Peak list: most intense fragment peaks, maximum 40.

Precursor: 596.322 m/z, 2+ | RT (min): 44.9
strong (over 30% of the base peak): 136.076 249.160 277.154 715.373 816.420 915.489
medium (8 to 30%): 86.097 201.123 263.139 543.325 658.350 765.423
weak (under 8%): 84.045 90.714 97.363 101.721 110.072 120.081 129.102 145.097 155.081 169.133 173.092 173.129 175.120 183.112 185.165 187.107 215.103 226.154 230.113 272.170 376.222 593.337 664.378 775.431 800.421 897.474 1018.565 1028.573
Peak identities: 86.097: imm(L/I), 136.076: imm(Y), 173.129: int(VT-CO), 183.112: int(VT-H2O), 201.123: int(VT), 249.160: a2, 272.170: y2, 277.154: b2, 376.222: b3, 543.325: y5, 658.350: y6, 715.373: y7, 816.420: y8, 897.474: y9-H2O, 915.489: y9, 1028.573: y10
Sequence: YLVTGDGTIRP
Estimated probability: 99%
Chemical formula: C53H86N14O17 | Theoretical neutral mass: 1190.6295 Da | Backbone bonds with an ion: 7 of 10 | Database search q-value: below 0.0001 | Protein match: Gamma-glutamyl phosphate reductase (proA, A1BAM3) | Precursor neutral mass: 1190.629 Da

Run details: Sample species: Paracoccus denitrificans SD1. Recorded for this sample: material: cells. Digest: trypsin. MS instrument: Orbitrap Exploris 480 | fragmentation: HCD.